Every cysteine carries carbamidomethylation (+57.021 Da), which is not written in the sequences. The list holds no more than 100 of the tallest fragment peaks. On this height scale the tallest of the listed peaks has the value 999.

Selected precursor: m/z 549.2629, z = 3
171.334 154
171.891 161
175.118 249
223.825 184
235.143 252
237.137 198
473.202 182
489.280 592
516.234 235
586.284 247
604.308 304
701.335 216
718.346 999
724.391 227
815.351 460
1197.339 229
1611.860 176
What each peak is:
y1+ +R: 175.12
y4+ +SNI: 489.28
y5+ +D: 604.31
y6+ +N: 718.35
b4+: 473.20
b5+ +L: 586.28
b7+ +ND: 815.35
y6-NH3+: 701.34
Best match: DNKDLNDINDSNIR
Reliability: confident
Mods: none
Precursor neutral mass: 1644.767 Da
Stretches of unproven order: D1-D4, N6-D7, S11-I13

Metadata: Conditions of this sample: organism: Plasmodium falciparum. The proteins were cleaved with trypsin. MS2 fragmentation method: HCD.